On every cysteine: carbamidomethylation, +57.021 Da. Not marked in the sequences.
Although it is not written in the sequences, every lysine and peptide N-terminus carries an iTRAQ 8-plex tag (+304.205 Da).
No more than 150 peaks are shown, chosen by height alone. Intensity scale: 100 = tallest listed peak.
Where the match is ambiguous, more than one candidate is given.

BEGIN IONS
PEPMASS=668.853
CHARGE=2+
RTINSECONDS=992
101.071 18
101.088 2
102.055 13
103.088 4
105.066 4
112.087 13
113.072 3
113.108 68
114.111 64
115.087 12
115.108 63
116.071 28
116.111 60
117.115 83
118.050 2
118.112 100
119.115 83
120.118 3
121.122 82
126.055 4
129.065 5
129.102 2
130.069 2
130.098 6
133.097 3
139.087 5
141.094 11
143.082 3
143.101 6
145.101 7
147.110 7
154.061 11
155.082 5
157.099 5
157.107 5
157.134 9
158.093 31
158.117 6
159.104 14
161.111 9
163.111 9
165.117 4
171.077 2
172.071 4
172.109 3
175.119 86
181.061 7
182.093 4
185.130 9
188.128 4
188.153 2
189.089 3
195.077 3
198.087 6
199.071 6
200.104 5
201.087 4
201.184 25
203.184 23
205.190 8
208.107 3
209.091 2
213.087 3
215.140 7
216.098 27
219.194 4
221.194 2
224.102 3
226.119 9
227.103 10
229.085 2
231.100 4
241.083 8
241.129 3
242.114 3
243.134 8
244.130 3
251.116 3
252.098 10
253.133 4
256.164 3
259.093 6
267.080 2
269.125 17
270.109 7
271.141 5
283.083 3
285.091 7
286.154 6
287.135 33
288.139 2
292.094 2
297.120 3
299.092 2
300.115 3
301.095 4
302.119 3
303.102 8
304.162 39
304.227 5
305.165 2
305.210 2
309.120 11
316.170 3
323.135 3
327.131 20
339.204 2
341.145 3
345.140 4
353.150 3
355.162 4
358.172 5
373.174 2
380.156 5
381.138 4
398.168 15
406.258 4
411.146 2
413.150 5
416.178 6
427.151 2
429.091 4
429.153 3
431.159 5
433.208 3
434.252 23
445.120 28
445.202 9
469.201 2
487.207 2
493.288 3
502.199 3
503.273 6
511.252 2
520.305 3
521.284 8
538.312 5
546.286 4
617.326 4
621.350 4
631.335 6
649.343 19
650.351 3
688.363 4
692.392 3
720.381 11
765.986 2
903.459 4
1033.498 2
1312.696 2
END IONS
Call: ESQAALEER
Assignment confidence: near certain
PTMs: only the fixed ones
Chemical formula: C48[13C]7H93N16[15N]O21
Calculated mass: 1335.6937 Da
Matched intensity: 60%
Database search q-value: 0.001
Protein match: Protein O-GlcNAcase (Oga, Q8VIJ5)
Residues: 5-13
Measured neutral mass: 1335.691 Da
Residues the ladder does not order: none
Annotation: imm. Q 101.071; imm. E 102.055; imm. R-NH3 112.087; reporter ion 113.108; reporter ion 114.111; reporter ion 115.108; reporter ion 116.111; reporter ion 117.115; reporter ion 118.112; reporter ion 119.115; reporter ion 120.118; reporter ion 121.122; y1-H2O 157.107; y1-NH3 158.093; y1 175.119; internal-AAL 256.164; internal-QAA 271.141; y2-H2O 286.154; y2-NH3 287.135; y2-NH3 iso1 288.139; y2 304.162; y2 iso1 305.165; tag ion 305.210; internal-SQAA 358.172; a1 406.258; y3-NH3 416.178; y3 433.208; b1 434.252; a2 493.288; b2-H2O 503.273; b2 521.284; y4 546.286; y5 617.326; a3 621.350; b3-H2O 631.335; b3 649.343; b3 iso1 650.351; y6 688.363; a4 692.392; b4 720.381; y8 903.459

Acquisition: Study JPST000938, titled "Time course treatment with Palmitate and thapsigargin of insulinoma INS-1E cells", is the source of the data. The analysed material came from Rattus rattus. The sample: material: INS-1E insulinoma cells; strain: INS-1E. Enzyme used for proteolysis: trypsin. Fragment spectra were generated by HCD and measured on LTQ Orbitrap Velos.